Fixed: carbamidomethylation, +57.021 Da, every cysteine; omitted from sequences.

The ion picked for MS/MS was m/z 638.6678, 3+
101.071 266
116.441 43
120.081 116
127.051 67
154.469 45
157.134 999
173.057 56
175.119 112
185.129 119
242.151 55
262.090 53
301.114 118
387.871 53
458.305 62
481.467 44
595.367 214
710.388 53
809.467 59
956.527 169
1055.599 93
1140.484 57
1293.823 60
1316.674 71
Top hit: AIGDQLTCVFVDHGLLR
Confidence in the match: 0.99
Not ruled out: none in contention
Calculated mass: 1912.9829 Da | Precursor mass error: -0.7 ppm | Matched intensity: 86% | Bonds covered: 10 of 16 | Protein's organism: Cupriavidus necator | Residues whose order the peaks leave open: A1-I2, D4-L6, T7-C8, G14-L16
Fragment annotation: y1 at 175.12 | y4 at 458.31 | y5 at 595.37 | y6 at 710.39 | y7 at 809.47 | y8 at 956.53 | y9 at 1055.60 | y11 at 1316.67 | b2 at 185.13 | b3 at 242.15 | a2 at 157.13 | internal-GD at 173.06 | internal-GDQ at 301.11 | imm. Q at 101.07 | imm. F at 120.08

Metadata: The sample was prepared from Cupriavidus necator H16. Promoter pull-down assays with crude protein extracts of a Ralstonia eutropha (Cupriavidus necator) H16-derived PHA copolymer-producing strain were used to find putative transcriptional regulators of the phasin gene phaP1 and the depolymerase genes phaZ3 and phaZ5. Extracts came from the growth phase (24 h, basal PHA) and the PHA-accumulation phase (72 h) on canola oil. Conditions of this sample: strain: Re2058/pCB113 (derived from H16); material: promoter pull-down eluate from crude protein extract; medium: mineral salts medium with canola oil and urea; treatment: promoter DNA pull-down. The sample was digested using trypsin. The peptides were measured on Q Exactive HF. The software merged each recognised isotope cluster into one peak at charge 1.